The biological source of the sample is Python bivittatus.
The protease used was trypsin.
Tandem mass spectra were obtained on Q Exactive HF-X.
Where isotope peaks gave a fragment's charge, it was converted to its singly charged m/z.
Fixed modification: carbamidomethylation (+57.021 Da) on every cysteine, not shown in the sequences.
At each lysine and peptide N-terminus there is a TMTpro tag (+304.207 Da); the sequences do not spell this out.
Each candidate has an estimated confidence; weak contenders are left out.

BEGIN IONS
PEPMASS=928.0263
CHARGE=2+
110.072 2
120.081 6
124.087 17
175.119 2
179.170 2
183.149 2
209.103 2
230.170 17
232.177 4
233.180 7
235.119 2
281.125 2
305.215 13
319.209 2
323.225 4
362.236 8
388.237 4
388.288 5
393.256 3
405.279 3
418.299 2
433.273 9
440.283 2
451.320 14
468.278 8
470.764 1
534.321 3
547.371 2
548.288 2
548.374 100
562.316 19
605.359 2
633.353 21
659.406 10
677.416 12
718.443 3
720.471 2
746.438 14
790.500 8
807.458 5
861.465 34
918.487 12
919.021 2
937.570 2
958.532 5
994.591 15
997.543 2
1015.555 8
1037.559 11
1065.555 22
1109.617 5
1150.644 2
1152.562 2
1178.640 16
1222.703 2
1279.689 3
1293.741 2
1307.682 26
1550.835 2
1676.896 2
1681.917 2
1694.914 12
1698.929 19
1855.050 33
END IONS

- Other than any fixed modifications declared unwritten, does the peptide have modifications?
  The answer is no.

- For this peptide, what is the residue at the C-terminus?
  Lysine (K).

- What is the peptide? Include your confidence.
  GAEALDGFLEPK
Estimated confidence: 0.99

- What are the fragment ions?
  * 451.320 = y1
* 548.374 = y2
* 677.416 = y3
* 790.500 = y4
* 937.570 = y5
* 994.591 = y6
* 1109.617 = y7
* 1222.703 = y8
* 1293.741 = y9
* 362.236 = b1
* 433.273 = b2
* 562.316 = b3
* 633.353 = b4
* 746.438 = b5
* 861.465 = b6
* 918.487 = b7
* 1065.555 = b8
* 1178.640 = b9
* 1307.682 = b10
* 659.406 = y3-18
* 405.279 = a2
* 534.321 = a3
* 605.359 = a4
* 718.443 = a5
* 1037.559 = a8
* 1150.644 = a9
* 1279.689 = a10
* 919.021 = prec-18^2
* 1855.050 = prec
* 120.081 = immonium F
* 305.215 = whole tag

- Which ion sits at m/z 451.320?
  The peak at m/z 451.320 is the ion y1, which here means the last residue (K), charge 1+.

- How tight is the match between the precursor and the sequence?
  Theory gives m/z 928.0265; the error is then -0.2 ppm.

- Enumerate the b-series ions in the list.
  b1, b2, b3, b4, b5, b6, b7, b8, b9 and b10.

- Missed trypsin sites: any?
  There are none.